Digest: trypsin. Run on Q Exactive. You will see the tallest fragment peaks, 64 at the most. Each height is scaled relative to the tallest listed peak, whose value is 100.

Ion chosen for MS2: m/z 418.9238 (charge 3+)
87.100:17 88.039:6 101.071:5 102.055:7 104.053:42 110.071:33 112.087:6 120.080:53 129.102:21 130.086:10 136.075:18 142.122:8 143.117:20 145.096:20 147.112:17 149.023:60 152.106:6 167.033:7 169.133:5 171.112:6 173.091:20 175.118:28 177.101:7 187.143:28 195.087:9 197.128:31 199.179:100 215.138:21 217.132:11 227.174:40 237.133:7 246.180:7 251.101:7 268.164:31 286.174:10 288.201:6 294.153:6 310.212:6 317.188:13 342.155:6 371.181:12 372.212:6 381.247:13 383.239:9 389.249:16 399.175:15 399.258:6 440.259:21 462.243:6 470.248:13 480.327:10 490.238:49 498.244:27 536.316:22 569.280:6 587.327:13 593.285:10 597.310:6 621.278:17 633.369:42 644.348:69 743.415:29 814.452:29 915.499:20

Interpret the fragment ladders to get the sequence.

The neutral mass is 1253.750 Da for the 3+ precursor at m/z 418.9238.

The y-ion series, read from the C-terminus, with a start of 19.018 (water plus a proton):
y1 147.112: +128.094 = K
y2 246.180: +99.068 = V
y3 383.239: +137.059 = H
y4 440.259: +57.020 = G
y5 587.327: +147.068 = F
y6 644.348: +57.021 = G
y7 743.415: +99.067 = V
y8 814.452: +71.037 = A
y9 915.499: +101.047 = T
Subtracting the last y ion from MH+: 339.26 = an unresolved gap

Result: [gap 339.26]TAVGFGHVK, incomplete where a mass is shown.

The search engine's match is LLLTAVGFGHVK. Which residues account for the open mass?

339.26 Da is LLL, whose residues add up to 339.252.
Total: 1253.750 Da calculated, 1253.750 Da from the precursor.

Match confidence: 99%
What each peak is: 110.071 [imm. H], 120.080 [imm. F], 129.102 [y1-H2O], 130.086 [y1-NH3], 147.112 [y1], 199.179 [a2], 227.174 [b2], 246.180 [y2], 268.164 [internal LTA-H2O], 286.174 [internal LTA], 294.153 [internal GHV], 342.155 [internal FGH], 372.212 [y7++], 383.239 [y3], 399.175 [internal GFGH], 399.258 [internal LLTA], 440.259 [y4], 587.327 [y5], 644.348 [y6], 743.415 [y7], 814.452 [y8], 915.499 [y9]